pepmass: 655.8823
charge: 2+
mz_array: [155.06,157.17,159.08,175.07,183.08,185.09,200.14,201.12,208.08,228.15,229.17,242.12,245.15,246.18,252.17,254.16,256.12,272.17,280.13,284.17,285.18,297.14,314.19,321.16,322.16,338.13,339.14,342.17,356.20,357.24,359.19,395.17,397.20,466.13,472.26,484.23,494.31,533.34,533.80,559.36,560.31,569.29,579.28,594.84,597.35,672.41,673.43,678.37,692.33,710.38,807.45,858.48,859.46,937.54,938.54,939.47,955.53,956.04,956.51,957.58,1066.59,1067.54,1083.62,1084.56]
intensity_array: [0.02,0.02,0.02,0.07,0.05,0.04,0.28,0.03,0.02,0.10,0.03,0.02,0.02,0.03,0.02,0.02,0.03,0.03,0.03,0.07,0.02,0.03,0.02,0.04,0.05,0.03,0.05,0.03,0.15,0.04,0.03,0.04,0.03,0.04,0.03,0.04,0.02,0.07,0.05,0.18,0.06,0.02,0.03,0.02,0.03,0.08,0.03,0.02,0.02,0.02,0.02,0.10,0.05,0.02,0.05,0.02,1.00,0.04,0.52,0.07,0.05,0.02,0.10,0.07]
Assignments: y1 at 175.07 | y2 at 246.18 | y3 at 359.19 | y4 at 472.26 | y5 at 559.36 | y5++ at 280.13 | y6 at 672.41 | y7 at 858.48 | y8 at 955.53 | y9 at 1083.62 | b2 at 228.15 | b3 at 356.20 | y1-H2O at 157.17 | y3-NH3 at 342.17 | y8-H2O at 937.54 | y8-NH3 at 938.54 | y9-NH3 at 1066.59 | b3-H2O at 338.13 | b3-NH3 at 339.14 | a2 at 200.14 | immonium W at 159.08 | b3 isotope at 357.24 | y5 isotope at 560.31 | y6 isotope at 673.43 | y7 isotope at 859.46 | y8-NH3 isotope at 939.47 | y9-NH3 isotope at 1067.54 | y9 isotope at 1084.56
Plausible peptides:
1. NLQPWISLLAR | secure
Mods: none | Formula: C61H99N17O15 | Bond coverage: 9 of 10 | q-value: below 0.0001 | Organism: Trichodesmium erythraeum | Order not shown by the fragments: N1-L2

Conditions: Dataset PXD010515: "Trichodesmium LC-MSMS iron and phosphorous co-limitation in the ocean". The sample was taken from Trichodesmium erythraeum IMS101. The sample: strain: IMS101. Digested with trypsin. The experiment used Orbitrap Fusion as its mass spectrometer. The fragment scans are low resolution (about ±0.5 m/z).